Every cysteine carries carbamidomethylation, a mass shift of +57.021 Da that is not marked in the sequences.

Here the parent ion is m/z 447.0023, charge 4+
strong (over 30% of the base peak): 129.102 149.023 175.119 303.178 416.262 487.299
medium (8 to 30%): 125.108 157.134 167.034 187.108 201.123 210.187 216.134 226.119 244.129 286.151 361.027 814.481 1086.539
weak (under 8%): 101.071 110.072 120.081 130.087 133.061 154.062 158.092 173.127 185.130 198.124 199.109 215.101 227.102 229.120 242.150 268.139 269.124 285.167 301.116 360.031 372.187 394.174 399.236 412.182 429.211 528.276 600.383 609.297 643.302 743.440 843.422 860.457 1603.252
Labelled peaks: 175.12 -> y(1), 303.18 -> y(2), 416.26 -> y(3), 487.30 -> y(4), 600.38 -> y(5), 814.48 -> y(7), 244.13 -> b(2), 372.19 -> b(3), 429.21 -> b(4), 528.28 -> b(5), 643.30 -> b(6), 843.42 -> b(8), 1086.54 -> b(10), 158.09 -> y(1)-NH3, 285.17 -> y(2)-H2O, 286.15 -> y(2)-NH3, 399.24 -> y(3)-NH3, 226.12 -> b(2)-H2O, 227.10 -> b(2)-NH3, 412.18 -> b(4)-NH3, 216.13 -> a(2), 157.13 -> int. LA-CO, 173.13 -> int. LS-CO, 185.13 -> int. LA, 187.11 -> int. VD-CO, 201.12 -> int. LS, 215.10 -> int. VD, 229.12 -> int. DL, 242.15 -> int. LQ, 301.12 -> int. DQG, 101.07 -> immonium Q
Call: KDQGVDLSKDVLALQR (0.99)
Calculated monoisotopic mass: 1783.9792 Da; Intensity explained: 55%; Backbone bonds with an ion: 13 of 15; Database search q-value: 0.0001; Protein: Chaperone protein DnaK (dnaK, Q0K757); Protein's organism: Cupriavidus necator; Measured neutral mass: 1783.980 Da; Residues the ladder does not order: K1-D2, L7-S8

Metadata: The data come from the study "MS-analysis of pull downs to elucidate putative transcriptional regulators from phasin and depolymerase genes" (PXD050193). Organism of origin: Cupriavidus necator H16. enzyme=trypsin. Instrument used: Q Exactive HF. Fragment peaks have been charge-reduced to 1+ wherever their charge could be determined.